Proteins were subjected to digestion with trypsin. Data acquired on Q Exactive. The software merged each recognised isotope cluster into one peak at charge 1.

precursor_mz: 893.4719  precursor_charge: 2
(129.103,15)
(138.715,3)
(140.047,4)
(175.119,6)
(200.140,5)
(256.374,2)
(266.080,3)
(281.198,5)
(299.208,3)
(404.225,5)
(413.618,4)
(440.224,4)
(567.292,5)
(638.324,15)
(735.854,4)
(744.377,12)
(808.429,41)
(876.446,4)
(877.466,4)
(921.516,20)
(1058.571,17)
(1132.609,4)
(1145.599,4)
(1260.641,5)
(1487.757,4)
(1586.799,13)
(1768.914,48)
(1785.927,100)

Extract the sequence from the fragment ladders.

In neutral form, the 2+ precursor at m/z 893.4719 has a mass of 1784.929 Da.

y-ion series, C-terminus onward, starting at 19.018 (water plus a proton):
y1 175.119: +156.101 = R
y3 404.225: +229.106 = a gap that could be Q + T
y4 567.292: +163.067 = Y
y5 638.324: +71.032 = A
y7 808.429: +170.105 = a gap that could be A + V, or G + L/I
y8 921.516: +113.087 = L/I
y9 1058.571: +137.055 = H
y10 1145.599: +87.028 = S
y 1586.799: +441.200 = a stretch that the mass alone does not identify
What remains between the final y ion and the whole peptide (MH+)? 199.14 = a gap that could be A + K

b ions, from the N-terminus, starting at a proton (1.007):
b2 200.140: +199.133 = a gap that could be A + K
b3 299.208: +99.068 = V

The complement of y 1145.599 lies 342.14 from b 299.208: a stretch that the mass alone does not identify

These steps get as far as {199.133}V{342.14}SHL{170.105}AY{229.106}R, leaving the gaps open. I and L are not distinguished.

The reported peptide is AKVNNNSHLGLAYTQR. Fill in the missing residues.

The gap of 199.133 is AK, calculated 199.132.
The gap of 342.14 is NNN, calculated 342.129.
The gap of 170.105 is GL, calculated 170.106.
The gap of 229.106 is TQ, calculated 229.106.
Total: 1784.928 Da calculated, 1784.929 Da from the precursor.

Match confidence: 99%
Peaks accounted for: 1785.927 = p; 808.429 = y7; 921.516 = y8; 1058.571 = y9; 638.324 = y5; 1586.799 = y14; 744.377 = y13^2; 175.119 = y1; 567.292 = y4; 281.198 = b3-H2O; 404.225 = y3; 200.140 = b2; 1487.757 = y13; 1145.599 = y10; 735.854 = y13-NH3^2; 299.208 = b3